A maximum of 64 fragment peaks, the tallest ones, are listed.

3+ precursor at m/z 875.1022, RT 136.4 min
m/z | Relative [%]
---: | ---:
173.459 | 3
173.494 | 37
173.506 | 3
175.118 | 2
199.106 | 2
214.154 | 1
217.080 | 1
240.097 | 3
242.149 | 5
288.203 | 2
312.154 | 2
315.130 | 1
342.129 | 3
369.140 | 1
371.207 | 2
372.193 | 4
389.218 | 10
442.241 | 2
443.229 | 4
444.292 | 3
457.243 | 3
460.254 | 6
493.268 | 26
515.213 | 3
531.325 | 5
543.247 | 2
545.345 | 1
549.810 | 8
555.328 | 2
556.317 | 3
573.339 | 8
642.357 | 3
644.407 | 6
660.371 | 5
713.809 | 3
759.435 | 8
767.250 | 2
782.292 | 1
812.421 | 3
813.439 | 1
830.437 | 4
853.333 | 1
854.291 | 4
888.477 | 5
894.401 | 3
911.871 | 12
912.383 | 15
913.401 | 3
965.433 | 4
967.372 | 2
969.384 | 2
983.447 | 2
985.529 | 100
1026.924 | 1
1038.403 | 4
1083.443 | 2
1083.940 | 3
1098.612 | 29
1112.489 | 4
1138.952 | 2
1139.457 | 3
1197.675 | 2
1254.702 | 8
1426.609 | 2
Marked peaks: 175.118 (y1), 288.203 (y2), 444.292 (y4), 531.325 (y5), 644.407 (y6), 759.435 (y7), 888.477 (y8), 985.529 (y9), 493.268 (y9++), 1098.612 (y10), 549.810 (y10++), 1197.675 (y11), 1254.702 (y12), 242.149 (b2), 389.218 (b3), 460.254 (b4), 573.339 (b5), 660.371 (b6), 983.447 (b9), 1112.489 (b10), 1426.609 (b13), 371.207 (b3-H2O), 372.193 (b3-NH3), 442.241 (b4-H2O), 443.229 (b4-NH3), 555.328 (b5-H2O), 556.317 (b5-NH3), 642.357 (b6-H2O), 894.401 (b8-H2O), 965.433 (b9-H2O), 214.154 (a2), 545.345 (a5), 315.130 (int(EQG)), 342.129 (int(PED))
Rank 1: QLFALSC[Trioxidation]TAEEQGVLPEDLSGVIR [85%]
Formula: C112H183N29O41S | Theoretical neutral mass: 2622.2847 Da | Bond coverage: 18 of 23 | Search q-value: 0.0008 | Measured neutral mass: 2622.285 Da | Order not fixed by the main ion series: Q1-L2, C7-A9, E11-Q12, G21-V22

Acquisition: Sample from Sus scrofa. Experimental condition: material: small intestinal submucosa; treatment: decellularized (commercial). Enzyme: trypsin. Instrument of acquisition: Orbitrap Fusion.